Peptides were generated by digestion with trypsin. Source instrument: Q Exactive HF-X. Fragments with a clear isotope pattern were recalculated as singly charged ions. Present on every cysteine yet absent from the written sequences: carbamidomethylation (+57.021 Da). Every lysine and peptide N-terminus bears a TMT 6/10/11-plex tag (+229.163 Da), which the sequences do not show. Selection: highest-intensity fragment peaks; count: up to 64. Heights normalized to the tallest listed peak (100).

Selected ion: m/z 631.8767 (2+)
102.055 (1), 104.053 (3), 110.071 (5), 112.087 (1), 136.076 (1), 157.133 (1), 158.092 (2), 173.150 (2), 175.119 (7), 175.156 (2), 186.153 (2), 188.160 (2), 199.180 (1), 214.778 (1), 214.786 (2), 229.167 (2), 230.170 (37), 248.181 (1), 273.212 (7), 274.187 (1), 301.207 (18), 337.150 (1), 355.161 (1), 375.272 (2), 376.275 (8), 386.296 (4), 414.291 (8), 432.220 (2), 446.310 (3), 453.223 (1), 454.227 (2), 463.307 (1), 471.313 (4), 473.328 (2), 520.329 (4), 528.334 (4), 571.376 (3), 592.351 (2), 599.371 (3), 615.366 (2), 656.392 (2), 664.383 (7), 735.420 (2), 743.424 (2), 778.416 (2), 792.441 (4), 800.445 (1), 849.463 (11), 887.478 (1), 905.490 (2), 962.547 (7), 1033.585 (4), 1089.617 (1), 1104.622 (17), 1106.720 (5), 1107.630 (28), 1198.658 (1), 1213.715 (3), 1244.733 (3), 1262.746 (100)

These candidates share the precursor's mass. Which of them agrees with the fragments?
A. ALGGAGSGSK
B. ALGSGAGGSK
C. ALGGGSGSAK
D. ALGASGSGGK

A = ALGGAGSGSK. How many b and y ions does each candidate match? 17 for A, 13 for B, 10 for C and 8 for D.

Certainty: near certain, 99%
Annotation:
y1 376.275
y2 463.307
y3 520.329
y5 664.383
y6 735.420
y7 792.441
y8 849.463
y9 962.547
b1 301.207
b2 414.291
b3 471.313
b4 528.334
b5 599.371
b6 656.392
b7 743.424
b8 800.445
b9 887.478
a1 273.212
a2 386.296
a5 571.376
parent 1262.746
intact tag 230.170